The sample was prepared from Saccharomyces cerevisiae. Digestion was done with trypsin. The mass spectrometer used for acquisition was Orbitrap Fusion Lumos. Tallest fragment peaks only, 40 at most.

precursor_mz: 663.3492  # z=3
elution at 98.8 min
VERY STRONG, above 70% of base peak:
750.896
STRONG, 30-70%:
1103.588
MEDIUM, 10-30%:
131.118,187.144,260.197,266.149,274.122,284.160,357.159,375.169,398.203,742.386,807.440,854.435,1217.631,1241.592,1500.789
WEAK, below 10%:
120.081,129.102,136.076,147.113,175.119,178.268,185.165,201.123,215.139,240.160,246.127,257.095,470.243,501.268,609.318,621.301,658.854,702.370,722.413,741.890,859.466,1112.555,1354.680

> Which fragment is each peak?
120.08: Imm-F
129.10: y1-H2O
147.11: y1
187.14: int. TI-CO
215.14: int. TI
246.13: a2
260.20: y2
266.15: int. PSV-H2O
274.12: b2
284.16: int. PSV
357.16: b3-H2O
375.17: b3
398.20: int. PSVN
470.24: b4-H2O
609.32: y10^2
658.85: y11^2
702.37: y12^2
722.41: y6
741.89: y13-H2O^2
742.39: y13-NH3^2
750.90: y13^2
807.44: y14^2
859.47: y7
1103.59: y9
1217.63: y10
1500.79: y13

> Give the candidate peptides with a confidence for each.
LC(cam)TIPSVNPFHSFVEIK (99%)

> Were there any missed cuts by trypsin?
No.

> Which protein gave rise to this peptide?
Vacuolar membrane-associated protein IML1 (IML1, P47170), residues 1417 to 1433.

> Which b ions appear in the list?
b2 and b3.